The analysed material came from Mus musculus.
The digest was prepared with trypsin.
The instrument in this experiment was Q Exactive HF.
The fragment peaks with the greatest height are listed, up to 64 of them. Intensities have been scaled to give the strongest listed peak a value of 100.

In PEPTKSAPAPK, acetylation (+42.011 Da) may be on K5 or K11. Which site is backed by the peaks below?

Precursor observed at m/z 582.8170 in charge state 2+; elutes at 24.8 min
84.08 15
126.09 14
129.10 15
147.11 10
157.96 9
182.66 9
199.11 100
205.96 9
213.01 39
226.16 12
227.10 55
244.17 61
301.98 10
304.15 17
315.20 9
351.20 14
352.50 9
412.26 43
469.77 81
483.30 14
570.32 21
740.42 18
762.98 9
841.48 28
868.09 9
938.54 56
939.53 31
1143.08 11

The site is K5, that is, PEPTK[Acetyl]SAPAPK. What is seen for y2 at 244.17, y4 at 412.26 and y6 at 570.32 fits K5 and does not fit K11.

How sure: 99%
Explained peaks: 199.11: a2; 469.77: y9++; 244.17: y2; 227.10: b2; 412.26: y4; 841.48: y8; 570.32: y6; 740.42: y7; 84.08: imm(K-NH3); 129.10: y1-H2O; 126.09: imm(K(ac)-NH3); 483.30: y5; 226.16: y2-H2O; 147.11: y1; 315.20: y3